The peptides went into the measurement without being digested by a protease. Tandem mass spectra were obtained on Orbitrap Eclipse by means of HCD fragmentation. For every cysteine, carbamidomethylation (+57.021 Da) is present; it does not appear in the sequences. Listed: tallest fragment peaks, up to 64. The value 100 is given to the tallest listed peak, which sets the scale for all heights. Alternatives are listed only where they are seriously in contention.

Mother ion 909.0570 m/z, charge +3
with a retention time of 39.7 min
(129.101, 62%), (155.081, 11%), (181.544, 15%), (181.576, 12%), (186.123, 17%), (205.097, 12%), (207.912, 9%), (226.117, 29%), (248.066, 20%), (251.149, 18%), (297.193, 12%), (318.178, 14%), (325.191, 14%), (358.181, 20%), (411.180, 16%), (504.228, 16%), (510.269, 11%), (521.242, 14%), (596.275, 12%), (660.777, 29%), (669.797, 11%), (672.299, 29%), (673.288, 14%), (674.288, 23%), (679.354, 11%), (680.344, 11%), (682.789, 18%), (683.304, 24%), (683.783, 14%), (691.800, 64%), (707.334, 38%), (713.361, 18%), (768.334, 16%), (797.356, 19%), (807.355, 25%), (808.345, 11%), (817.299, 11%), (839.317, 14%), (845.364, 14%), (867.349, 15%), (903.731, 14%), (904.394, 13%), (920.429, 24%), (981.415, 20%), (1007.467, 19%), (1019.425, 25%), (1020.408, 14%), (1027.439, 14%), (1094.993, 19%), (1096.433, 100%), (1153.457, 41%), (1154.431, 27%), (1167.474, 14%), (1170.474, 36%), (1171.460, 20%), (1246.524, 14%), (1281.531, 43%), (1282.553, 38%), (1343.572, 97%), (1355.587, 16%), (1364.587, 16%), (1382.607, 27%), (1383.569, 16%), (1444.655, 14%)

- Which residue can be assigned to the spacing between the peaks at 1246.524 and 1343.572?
  The two peaks differ by 97.048; this matches proline (P), residue mass 97.053.

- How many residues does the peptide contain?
  24 residues.

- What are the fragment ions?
  1096.433 → b8
1343.572 → y13
691.800 → b11++
1281.531 → b10
1153.457 → b9
707.334 → b5
226.117 → PGA internal
672.299 → y13++
1382.607 → b11
674.288 → y6
981.415 → b7
358.181 → b3
1094.993 → b19++
251.149 → HL internal
682.789 → b11-H2O++
186.123 → GK internal
504.228 → b4-NH3
411.180 → CHL internal
1364.587 → b11-H2O
867.349 → b6
325.191 → PGAV internal
845.364 → b15-NH3++
1246.524 → y12
1444.655 → y14
521.242 → b4
510.269 → PGAVNA internal
155.081 → PG internal

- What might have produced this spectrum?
  NSRYWCNDGKTPGAVNACHLSCSA 0.99